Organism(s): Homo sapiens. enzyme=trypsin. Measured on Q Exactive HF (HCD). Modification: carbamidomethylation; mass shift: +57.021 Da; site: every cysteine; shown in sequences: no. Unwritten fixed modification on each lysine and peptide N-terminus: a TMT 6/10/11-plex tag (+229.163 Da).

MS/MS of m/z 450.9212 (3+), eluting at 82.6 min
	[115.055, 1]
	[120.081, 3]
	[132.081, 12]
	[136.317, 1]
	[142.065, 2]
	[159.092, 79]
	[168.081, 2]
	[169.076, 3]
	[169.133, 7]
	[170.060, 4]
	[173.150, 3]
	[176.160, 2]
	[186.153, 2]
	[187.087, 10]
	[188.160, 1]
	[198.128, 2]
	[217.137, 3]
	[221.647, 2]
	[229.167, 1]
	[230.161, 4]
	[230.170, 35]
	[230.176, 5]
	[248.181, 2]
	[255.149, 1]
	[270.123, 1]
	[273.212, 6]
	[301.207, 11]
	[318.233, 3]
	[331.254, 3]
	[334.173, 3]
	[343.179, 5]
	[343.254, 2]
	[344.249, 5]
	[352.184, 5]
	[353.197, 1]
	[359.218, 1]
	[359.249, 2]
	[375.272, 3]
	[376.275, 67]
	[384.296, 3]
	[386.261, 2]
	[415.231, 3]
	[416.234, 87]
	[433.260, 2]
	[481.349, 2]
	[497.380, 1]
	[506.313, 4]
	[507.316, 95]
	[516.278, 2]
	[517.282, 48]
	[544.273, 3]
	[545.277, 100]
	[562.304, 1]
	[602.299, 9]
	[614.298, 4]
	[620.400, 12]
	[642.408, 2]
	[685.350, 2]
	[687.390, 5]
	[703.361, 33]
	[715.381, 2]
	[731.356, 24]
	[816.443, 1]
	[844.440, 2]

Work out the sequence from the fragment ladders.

Neutral mass 1349.742 Da (precursor m/z 450.9212, 3+).

Take water plus a proton (19.018) as the start and read the y series from the C-terminus:
y1 376.275: +357.257 = K(+229.16)
y2 507.316: +131.041 = M
y3 620.400: +113.084 = L/I
MH+ minus the last y ion: 730.35 = a gap, not read here

Here is the b series, read from the N-terminus and starting from a proton (1.007):
b1 301.207: +300.200 = A with the terminal +229.16
b2 416.234: +115.027 = D
b3 545.277: +129.043 = E
b4 731.356: +186.079 = W
b5 844.440: +113.084 = L/I
Gap from the last b ion to MH+ - H2O: 488.30 = tentatively K(+229.16) + M, order unknown

Peptide: ADEWLMK | calculated mass: 1349.742 Da. Note that the steps do not separate L from I.

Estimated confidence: 0.99
Interpreted peaks: 545.277 (b3) | 507.316 (y2) | 416.234 (b2) | 159.092 (immonium W) | 376.275 (y1) | 517.282 (a3) | 230.170 (whole tag) | 703.361 (a4) | 731.356 (b4) | 620.400 (y3) | 301.207 (b1) | 273.212 (a1) | 359.249 (y1-17) | 844.440 (b5) | 816.443 (a5)